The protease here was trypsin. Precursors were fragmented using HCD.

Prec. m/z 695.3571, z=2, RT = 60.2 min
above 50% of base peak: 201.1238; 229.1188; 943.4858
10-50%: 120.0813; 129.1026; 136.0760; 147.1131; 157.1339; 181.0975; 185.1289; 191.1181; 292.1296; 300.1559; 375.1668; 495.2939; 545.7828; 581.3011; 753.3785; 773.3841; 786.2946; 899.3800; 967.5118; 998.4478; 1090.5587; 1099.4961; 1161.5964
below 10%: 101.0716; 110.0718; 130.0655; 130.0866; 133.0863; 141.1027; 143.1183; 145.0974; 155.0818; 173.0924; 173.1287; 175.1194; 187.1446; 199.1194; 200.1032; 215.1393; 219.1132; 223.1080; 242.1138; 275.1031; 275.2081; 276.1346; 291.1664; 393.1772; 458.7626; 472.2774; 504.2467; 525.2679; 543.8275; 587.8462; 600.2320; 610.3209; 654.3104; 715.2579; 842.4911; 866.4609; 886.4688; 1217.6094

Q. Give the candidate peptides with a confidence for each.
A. {"DIAFGLYDGYKK": "99%"}

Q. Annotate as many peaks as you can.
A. 147.1131 y1 | 275.2081 y2 | 495.2939 y4 | 610.3209 y5 | 773.3841 y6 | 886.4688 y7 | 943.4858 y8 | 1090.5587 y9 | 545.7828 y9++ | 1161.5964 y10 | 581.3011 y10++ | 229.1188 b2 | 300.1559 b3 | 504.2467 b5 | 129.1026 y1-H2O | 130.0866 y1-NH3 | 201.1238 a2 | 157.1339 int. IA-CO | 185.1289 int. IA | 191.1181 int. AF-CO | 219.1132 int. AF | 276.1346 int. AFG | 120.0813 immonium F | 136.0760 immonium Y

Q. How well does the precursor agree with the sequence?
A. The calculated m/z is 695.3561, so the error is +1.5 ppm.

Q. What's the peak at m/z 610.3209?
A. m/z 610.3209 is y5: the last 5 residues (DGYKK), charge 1+.

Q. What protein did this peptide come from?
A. Bridge-like lipid transfer protein family member 2 (BLTP2, Q14667), residues 1464 to 1475.

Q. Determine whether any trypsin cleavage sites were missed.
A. Missed sites: 1, after K11.